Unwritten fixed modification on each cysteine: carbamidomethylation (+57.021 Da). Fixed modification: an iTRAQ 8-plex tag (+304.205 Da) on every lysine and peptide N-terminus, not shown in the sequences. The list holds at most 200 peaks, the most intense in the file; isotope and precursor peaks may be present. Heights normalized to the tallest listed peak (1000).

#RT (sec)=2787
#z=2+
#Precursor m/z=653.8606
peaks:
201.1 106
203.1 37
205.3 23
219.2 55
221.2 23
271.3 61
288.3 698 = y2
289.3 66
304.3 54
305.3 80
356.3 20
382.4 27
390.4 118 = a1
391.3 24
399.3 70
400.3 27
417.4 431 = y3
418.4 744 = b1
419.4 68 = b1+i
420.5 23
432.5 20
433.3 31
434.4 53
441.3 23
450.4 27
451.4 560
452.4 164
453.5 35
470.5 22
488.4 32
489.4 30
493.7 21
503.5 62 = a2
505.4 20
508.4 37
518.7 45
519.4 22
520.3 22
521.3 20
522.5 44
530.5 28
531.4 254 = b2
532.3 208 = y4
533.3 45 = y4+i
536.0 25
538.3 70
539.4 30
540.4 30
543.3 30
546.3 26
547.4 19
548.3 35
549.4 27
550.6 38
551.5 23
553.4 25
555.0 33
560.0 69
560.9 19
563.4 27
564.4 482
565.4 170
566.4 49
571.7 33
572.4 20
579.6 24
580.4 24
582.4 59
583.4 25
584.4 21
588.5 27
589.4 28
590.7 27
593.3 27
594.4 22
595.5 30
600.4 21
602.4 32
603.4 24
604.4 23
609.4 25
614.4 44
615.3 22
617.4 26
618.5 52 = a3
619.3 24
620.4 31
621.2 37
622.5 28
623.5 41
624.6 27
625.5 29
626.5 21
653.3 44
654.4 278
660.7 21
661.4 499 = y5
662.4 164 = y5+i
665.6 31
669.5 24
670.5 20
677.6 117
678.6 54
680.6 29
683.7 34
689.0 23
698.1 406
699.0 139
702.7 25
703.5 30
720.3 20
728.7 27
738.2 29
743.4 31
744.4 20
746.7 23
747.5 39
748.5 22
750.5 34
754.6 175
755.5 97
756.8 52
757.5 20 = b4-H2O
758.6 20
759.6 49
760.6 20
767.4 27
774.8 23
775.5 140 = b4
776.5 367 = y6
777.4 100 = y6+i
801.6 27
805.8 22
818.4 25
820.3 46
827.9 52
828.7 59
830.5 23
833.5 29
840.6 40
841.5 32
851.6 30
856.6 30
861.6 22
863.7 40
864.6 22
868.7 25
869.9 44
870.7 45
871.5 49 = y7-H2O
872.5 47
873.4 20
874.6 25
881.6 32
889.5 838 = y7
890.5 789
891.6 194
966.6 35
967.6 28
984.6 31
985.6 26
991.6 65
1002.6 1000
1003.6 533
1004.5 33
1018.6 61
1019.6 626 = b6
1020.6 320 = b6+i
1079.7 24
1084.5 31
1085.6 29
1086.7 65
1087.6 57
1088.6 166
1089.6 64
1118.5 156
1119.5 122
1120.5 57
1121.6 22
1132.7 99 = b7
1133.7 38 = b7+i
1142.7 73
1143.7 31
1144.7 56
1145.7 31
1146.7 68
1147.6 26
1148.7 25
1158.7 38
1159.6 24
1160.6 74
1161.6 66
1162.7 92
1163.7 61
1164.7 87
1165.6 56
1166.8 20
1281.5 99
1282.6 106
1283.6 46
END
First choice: LLDEDEIR (prob. 99%)
Mods: only the fixed ones
Formula: C49[13C]7H95N14[15N]O20
Calculated mass: 1305.7083 Da
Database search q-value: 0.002
Stretches of unproven order: none

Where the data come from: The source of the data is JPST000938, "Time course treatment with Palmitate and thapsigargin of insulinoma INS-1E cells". Species: Rattus rattus. Recorded for this sample: material: INS-1E insulinoma cells; strain: INS-1E. Proteolysis was carried out with trypsin. Acquisition: CID on LTQ Orbitrap Velos. Fragment m/z values are accurate only to about 0.5.